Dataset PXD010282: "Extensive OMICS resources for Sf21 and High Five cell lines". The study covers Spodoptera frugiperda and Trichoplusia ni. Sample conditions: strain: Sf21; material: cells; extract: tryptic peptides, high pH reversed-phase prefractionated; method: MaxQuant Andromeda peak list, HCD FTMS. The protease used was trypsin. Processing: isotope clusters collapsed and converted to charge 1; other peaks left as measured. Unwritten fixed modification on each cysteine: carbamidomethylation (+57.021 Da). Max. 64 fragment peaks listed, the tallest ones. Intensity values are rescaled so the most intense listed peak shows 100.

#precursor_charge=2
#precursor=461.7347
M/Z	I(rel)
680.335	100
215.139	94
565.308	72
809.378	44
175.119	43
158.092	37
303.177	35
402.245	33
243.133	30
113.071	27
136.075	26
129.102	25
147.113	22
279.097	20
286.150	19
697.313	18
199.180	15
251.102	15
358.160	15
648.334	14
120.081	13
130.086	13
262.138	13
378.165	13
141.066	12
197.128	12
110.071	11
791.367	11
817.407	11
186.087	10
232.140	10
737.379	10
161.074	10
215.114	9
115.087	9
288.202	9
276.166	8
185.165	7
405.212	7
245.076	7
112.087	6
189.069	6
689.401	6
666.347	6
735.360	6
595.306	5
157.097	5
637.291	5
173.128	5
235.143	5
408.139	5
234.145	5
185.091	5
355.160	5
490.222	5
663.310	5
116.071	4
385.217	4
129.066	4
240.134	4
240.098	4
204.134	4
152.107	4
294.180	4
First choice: LEDYVAGR 99%
PTMs: none; Molecular formula: C40H63N11O14; Precursor error: -0.8 ppm; Backbone bonds with an ion: 7 of 7; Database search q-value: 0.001; Observed mass: 921.455 Da
Assigned peaks: imm. R-NH3 112.087, AG internal 129.066, imm. Y 136.075, y1-NH3 158.092, y1 175.119, y2-NH3 215.114, a2 215.139, y2 232.140, b2 243.133, ED internal 245.076, DY-CO internal 251.102, DY internal 279.097, y3-NH3 286.150, y3 303.177, b3 358.160, DYV internal 378.165, y4-NH3 385.217, y4 402.245, EDY internal 408.139, y5 565.308, y6-NH3 663.310, y6 680.335, y7-H2O 791.367, y7 809.378